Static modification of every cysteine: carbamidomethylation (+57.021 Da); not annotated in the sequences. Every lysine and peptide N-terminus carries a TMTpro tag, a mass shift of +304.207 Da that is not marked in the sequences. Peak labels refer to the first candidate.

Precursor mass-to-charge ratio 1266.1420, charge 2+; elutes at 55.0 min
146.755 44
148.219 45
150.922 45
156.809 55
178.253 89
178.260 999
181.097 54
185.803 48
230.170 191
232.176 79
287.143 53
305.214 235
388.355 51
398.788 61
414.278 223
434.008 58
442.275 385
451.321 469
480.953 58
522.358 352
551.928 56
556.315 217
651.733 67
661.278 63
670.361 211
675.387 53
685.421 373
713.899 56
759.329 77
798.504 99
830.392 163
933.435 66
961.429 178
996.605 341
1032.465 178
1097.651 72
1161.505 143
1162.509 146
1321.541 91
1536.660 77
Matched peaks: y1 451.321, y2 522.358, y3 685.421, y4 798.504, y6 996.605, y7 1097.651, b1 442.275, b2 556.315, b3 670.361, b4 830.392, b5 961.429, b6 1032.465, b7 1161.505, b8 1321.541, b8^2 661.278, b10-H2O^2 759.329, a1 414.278, a5 933.435, tag ion 305.214, b7 iso1 1162.509
ID: HNNCMAECLTPTIYAK
Match confidence: firm
Close rivals: nothing close
PTMs: only the fixed ones
Monoisotopic mass: 2530.2628 Da
Mass error: +2.6 ppm
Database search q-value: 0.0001
Protein's organism: Mus musculus
Order not fixed by the main ion series: P11-T12

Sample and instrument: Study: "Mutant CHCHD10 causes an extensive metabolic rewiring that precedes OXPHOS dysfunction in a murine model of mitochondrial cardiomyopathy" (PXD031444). Sample from Mus musculus. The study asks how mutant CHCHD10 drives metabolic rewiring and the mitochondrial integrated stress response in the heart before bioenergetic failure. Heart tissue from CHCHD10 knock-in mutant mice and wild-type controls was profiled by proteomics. Sample details: material: heart. The peptides result from digestion with trypsin. The measurements used Orbitrap Fusion Lumos as the mass spectrometer and HCD for fragmentation.